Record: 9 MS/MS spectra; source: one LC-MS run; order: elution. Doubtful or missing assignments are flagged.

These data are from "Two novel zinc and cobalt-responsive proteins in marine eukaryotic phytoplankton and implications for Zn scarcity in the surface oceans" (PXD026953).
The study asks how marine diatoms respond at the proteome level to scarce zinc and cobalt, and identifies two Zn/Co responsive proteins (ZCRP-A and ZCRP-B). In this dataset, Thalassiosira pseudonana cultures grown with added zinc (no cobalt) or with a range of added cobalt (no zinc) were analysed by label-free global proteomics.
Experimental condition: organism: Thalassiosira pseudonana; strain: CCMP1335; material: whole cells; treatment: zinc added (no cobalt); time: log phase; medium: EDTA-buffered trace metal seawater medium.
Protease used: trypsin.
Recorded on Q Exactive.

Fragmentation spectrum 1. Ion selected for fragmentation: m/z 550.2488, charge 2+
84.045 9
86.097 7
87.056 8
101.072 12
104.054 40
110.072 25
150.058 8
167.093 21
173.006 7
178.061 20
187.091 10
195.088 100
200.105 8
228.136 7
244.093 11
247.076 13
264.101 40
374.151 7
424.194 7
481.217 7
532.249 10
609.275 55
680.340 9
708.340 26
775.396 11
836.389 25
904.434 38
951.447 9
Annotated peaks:
y1	150.058
y2	264.101
b2	195.088
b4	424.194
b5	481.217
b6	609.275
b7	708.340
y2-NH3	247.076
y3-H2O	374.151
a2	167.093
QV internal	228.136
imm Q-NH3	84.045
imm N	87.056
imm Q	101.072
imm M	104.054
imm H	110.072
Best match: HGQTGQVQNM
Match confidence: confident
Alternatives: none found
Calculated mass: 1098.4876 Da | Precursor mass error: -4.2 ppm | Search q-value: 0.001 | Neutral mass: 1098.483 Da | Peptide ends: one end was not made by the enzyme | Residues the ladder does not order: H1-G2, Q3-T4

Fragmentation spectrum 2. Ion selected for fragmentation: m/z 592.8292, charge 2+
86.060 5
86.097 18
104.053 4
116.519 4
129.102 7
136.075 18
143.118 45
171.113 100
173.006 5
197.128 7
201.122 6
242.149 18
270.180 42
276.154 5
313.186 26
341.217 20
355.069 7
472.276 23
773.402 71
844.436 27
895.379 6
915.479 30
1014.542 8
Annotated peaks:
y2	276.154
y4	472.276
y7	773.402
y8	844.436
y9	915.479
y10	1014.542
b2	171.113
b3	270.180
b4	341.217
y1-H2O	129.102
a2	143.118
PV internal	197.128
VAA internal	242.149
Best match: AVVAAP[Oxidation]STPVEK
Match confidence: likely
Alternatives: none found
Neutral mass: 1183.644 Da

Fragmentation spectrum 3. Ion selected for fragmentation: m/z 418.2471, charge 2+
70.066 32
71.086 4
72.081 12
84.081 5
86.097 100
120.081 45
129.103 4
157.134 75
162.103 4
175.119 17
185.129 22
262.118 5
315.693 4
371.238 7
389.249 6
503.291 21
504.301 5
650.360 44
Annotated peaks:
y1	175.119
y3	389.249
y4	503.291
y5	650.360
b2	185.129
y3-H2O	371.238
a2	157.134
FN internal	262.118
imm L/I	86.097
imm F	120.081
Best match: ALFNLTR isolated at M+1
Match confidence: confident
Alternatives: none found
Calculated mass: 833.4759 Da | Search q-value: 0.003 | Neutral mass: 834.480 Da (M+1 peak) | Residues the ladder does not order: A1-L2, L5-T6

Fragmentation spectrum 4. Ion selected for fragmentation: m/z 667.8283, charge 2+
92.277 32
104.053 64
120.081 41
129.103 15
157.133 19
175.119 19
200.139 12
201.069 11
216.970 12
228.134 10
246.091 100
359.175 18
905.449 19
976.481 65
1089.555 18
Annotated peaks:
y1	175.119
y7	905.449
y8	976.481
y9	1089.555
b2	246.091
b3	359.175
NI-CO internal	200.139
NI internal	228.134
imm M	104.053
Best match: MNIADEEILMR
Match confidence: probable
Alternatives: none found
Calculated mass: 1333.6370 Da | Precursor mass error: +3.8 ppm | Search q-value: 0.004 | Protein: assimilatory sulfite reductase (ferredoxin) (THAPSDRAFT_270365, B8BZI8) | Location: 574-584 | Neutral mass: 1333.642 Da | Residues the ladder does not order: M1-N2, D5-M10

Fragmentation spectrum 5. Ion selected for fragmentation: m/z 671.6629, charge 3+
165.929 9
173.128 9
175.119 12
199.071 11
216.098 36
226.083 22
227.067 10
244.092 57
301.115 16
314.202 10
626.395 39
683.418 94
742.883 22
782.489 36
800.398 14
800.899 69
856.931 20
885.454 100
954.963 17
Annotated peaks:
y1	175.119
y5	626.395
y6	683.418
y7	782.489
y13++	800.398
y14++	856.931
y15++	885.454
b2	244.092
b3	301.115
b2-H2O	226.083
b2-NH3	227.067
a2	216.098
Best match: NEGLDYFNQQVGPQILR, carrying a sodium ion in place of a proton (+21.982 Da) at an undetermined site
Match confidence: possible
Alternatives: none found
Neutral mass: 2011.967 Da

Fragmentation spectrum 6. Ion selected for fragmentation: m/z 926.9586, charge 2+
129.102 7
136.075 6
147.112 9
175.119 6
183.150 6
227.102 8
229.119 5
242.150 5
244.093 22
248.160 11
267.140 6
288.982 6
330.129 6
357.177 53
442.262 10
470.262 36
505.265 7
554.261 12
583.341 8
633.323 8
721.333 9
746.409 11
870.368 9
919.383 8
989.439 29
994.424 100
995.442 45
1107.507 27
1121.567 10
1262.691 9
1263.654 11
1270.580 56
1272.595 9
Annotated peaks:
y1	175.119
y4	554.261
y8	994.424
y9	1107.507
y10	1270.580
b2	229.119
b3	357.177
b4	470.262
b5	583.341
b6	746.409
QL internal	242.150
DQ internal	244.093
imm Y	136.075
Best match: LDQLIYIPMPDYESR
Match confidence: probable
Alternatives: none found
Calculated mass: 1851.9077 Da | Precursor mass error: -2.7 ppm | Neutral mass: 1851.903 Da | Residues the ladder does not order: L1-D2, P8-D11, Y12-S14

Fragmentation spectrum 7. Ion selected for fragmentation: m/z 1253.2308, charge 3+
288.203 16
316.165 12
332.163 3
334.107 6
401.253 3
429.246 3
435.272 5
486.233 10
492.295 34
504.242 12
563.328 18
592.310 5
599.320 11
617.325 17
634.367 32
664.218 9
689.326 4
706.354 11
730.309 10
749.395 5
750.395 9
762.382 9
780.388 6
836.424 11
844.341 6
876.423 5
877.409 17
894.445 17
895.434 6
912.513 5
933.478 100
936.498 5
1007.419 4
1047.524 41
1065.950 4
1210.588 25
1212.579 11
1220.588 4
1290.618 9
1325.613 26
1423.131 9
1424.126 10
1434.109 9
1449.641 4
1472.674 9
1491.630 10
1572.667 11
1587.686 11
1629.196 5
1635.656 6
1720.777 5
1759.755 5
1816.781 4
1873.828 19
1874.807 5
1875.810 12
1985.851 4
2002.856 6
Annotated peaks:
y2	288.203
y3	435.272
y4	492.295
y5	563.328
y6	634.367
y7	749.395
y8	836.424
y9	933.478
y10	1047.524
y11	1210.588
y12	1325.613
y13	1472.674
y14	1587.686
y16	1759.755
y17	1816.781
y18	1873.828
y19	2002.856
b5	504.242
b6	617.325
b7	780.388
b8	894.445
b12	1290.618
b5-H2O	486.233
b6-H2O	599.320
b7-H2O	762.382
b8-H2O	876.423
b8-NH3	877.409
PFA internal	316.165
SPF internal	332.163
PFAL internal	429.246
PFALY internal	592.310
PFALYN internal	706.354
y7 iso1	750.395
Best match: TSPFALYNPDLASM[Oxidation]DIEGGGDDFDYNPSDAAGFIR isolated at M+3
Match confidence: confident
Alternatives: none found
Calculated mass: 3753.6417 Da | Protein: Argininosuccinate synthase (ASSY, B5YLI4) | Location: 365-399 | Neutral mass: 3756.671 Da (M+3 peak) | Residues the ladder does not order: T1-A5, P9-A12, S13-I16, G20-D21, I34-R35

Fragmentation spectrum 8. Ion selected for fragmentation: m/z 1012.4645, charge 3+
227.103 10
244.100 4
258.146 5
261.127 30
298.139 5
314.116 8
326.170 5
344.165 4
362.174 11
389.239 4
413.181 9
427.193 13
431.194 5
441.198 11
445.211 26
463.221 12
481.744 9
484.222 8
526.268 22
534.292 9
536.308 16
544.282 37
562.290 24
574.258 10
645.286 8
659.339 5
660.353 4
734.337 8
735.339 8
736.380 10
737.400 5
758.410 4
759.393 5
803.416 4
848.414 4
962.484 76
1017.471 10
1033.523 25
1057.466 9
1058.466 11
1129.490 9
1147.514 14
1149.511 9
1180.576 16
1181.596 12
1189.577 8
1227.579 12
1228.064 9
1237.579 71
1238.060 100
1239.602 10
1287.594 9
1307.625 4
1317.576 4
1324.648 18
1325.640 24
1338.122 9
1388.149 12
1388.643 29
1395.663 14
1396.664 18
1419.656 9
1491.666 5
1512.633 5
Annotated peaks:
y3	389.239
y4	536.308
y6	736.380
y8	962.484
y8++	481.744
y9	1033.523
y10	1180.576
y12	1324.648
y13	1395.663
y18++	1017.471
y22++	1237.579
y25++	1388.149
b2	261.127
b3	362.174
b4	463.221
b5	562.290
b6	659.339
y2-H2O	258.146
y7-NH3	848.414
y12-NH3	1307.625
b3-H2O	344.165
b4-H2O	445.211
b5-H2O	544.282
a5	534.292
PE internal	227.103
APE internal	298.139
PLD internal	326.170
PLDD internal	441.198
PLDDFG internal	645.286
y25++ iso1	1388.643
y13 iso1	1396.664
Best match: LM[Oxidation]TTVPLDDFGPWEASGFAPEAEFLEK plus a sodium ion in place of a proton (+21.982 Da), site not determined
Match confidence: probable
Alternatives: none found
Protein: Uncharacterized protein (THAPSDRAFT_20812, B8BQT6) | Location: 102-128 | Neutral mass: 3034.372 Da

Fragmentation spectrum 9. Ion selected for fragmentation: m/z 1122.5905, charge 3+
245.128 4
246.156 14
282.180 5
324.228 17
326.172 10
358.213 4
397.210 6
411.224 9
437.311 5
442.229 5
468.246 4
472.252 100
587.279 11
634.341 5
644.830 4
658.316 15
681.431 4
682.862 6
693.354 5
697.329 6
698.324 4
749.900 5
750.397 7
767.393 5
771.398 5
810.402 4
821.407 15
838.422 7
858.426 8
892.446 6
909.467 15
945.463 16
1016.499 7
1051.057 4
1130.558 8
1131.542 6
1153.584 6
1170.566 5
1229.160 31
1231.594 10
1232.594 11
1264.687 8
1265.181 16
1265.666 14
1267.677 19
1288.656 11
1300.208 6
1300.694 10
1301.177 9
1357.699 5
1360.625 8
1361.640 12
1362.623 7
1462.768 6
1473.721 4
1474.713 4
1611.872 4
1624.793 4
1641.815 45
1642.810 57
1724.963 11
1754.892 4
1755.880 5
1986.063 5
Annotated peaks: -
Best match: unidentified
Neutral mass: 3364.750 Da